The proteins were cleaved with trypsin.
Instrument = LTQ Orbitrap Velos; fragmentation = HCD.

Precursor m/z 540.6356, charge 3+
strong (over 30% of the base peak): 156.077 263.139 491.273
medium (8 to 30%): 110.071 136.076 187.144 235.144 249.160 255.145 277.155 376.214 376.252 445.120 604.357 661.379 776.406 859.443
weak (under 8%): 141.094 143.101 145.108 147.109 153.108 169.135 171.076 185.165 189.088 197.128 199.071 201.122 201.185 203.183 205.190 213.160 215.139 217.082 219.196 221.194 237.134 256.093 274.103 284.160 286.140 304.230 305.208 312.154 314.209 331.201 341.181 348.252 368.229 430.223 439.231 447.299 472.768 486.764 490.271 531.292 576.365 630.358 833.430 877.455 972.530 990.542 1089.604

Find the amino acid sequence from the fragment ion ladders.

Precursor m/z = 540.6356, charge = 3+, neutral mass = 1618.885 Da.

y ions in order from the C-terminus, measured from water plus a proton (19.018):
y1 156.077: +137.059 = H
y2 255.145: +99.068 = V
y3 368.229: +113.084 = L/I
y4 531.292: +163.063 = Y
y5 630.358: +99.066 = V
Remaining mass between the last y ion and MH+: 989.53 = a stretch of undetermined residues

b ions in order from the N-terminus, measured from a proton (1.007):
b1 376.252: +375.245 = A with the terminal +304.21
b2 491.273: +115.021 = D
b3 604.357: +113.084 = L/I
b4 661.379: +57.022 = G
b5 776.406: +115.027 = D
b6 877.455: +101.049 = T
b7 990.542: +113.087 = L/I
b8 1089.604: +99.062 = V

Match: [iTRAQ8plex]-ADIGDTIVYLVH, calculated mass 1618.887 Da. The mass differences alone cannot distinguish L from I.

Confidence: near certain, 99%
Peak labels:
immonium H: 110.071
immonium Y: 136.076
y1: 156.077
int IV-28: 185.165
int TI-28: 187.144
int DT-28: 189.088
int TI-18: 197.128
int DT-18: 199.071
int IV: 213.160
int TI: 215.139
int DT: 217.082
int VY-28: 235.144
y2-18: 237.134
int YL-28: 249.160
y2: 255.145
int GDT-18: 256.093
int VY: 263.139
int GDT: 274.103
int YL: 277.155
int DIG: 286.140
whole tag: 305.208
int TIV: 314.209
a1: 348.252
y3: 368.229
b1: 376.252
b2: 491.273
y4: 531.292
a3: 576.365
b3: 604.357
y5: 630.358
b4: 661.379
b5: 776.406
b6-18: 859.443
b6: 877.455
b7-18: 972.530
b7: 990.542
b8: 1089.604